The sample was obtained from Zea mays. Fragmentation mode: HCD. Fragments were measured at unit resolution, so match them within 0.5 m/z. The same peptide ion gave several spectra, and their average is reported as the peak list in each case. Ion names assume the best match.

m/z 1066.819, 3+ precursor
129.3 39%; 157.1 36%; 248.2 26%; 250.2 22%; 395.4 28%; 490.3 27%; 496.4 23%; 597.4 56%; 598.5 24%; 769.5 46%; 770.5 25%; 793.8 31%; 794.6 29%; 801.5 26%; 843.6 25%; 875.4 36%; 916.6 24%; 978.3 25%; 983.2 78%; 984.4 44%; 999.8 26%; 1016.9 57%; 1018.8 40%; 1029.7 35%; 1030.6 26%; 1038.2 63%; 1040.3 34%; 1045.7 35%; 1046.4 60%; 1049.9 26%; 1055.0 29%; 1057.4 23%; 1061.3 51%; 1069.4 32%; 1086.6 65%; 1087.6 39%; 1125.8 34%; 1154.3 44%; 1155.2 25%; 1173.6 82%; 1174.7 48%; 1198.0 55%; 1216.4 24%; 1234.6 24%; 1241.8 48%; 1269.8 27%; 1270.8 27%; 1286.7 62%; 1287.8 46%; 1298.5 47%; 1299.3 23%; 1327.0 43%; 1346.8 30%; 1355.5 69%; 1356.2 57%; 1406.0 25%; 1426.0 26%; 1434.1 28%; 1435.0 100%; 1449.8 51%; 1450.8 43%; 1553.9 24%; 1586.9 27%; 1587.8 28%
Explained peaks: 129.3 (y1-18) | 157.1 (a2) | 248.2 (y2) | 395.4 (y3) | 490.3 (b5) | 496.4 (y4) | 597.4 (y5) | 598.5 (y5 13C) | 769.5 (y7) | 770.5 (y7 13C) | 875.4 (b22^2+) | 983.2 (y18^2+) | 1029.7 (y9) | 1030.6 (y9 13C) | 1038.2 (y34^3+) | 1040.3 (y20^2+) | 1057.4 (b25^2+) | 1061.3 (parent-18^3+) | 1086.6 (y10) | 1087.6 (y10 13C) | 1125.8 (y23^2+) | 1154.3 (y24^2+) | 1173.6 (y11) | 1174.7 (y11 13C) | 1198.0 (y25^2+) | 1234.6 (b17) | 1269.8 (y27^2+) | 1286.7 (y12) | 1287.8 (y12 13C) | 1298.5 (y28^2+) | 1327.0 (y29^2+) | 1355.5 (y30^2+) | 1406.0 (y31^2+) | 1434.1 (y32^2+) | 1449.8 (y13) | 1450.8 (y13 13C) | 1586.9 (y14) | 1587.8 (y14 13C)
Peptide: SPM[+15.9949]GTGGGGSSGGGGGGPPALHYLSGPYGDTTFTK, 0.99
Mods: oxidation on M3; Calculated monoisotopic mass: 3197.4360 Da; Order not fixed by the main ion series: P2-M3, G9-S10, P18-L21, P27-Y28, G29-D30, T34-K35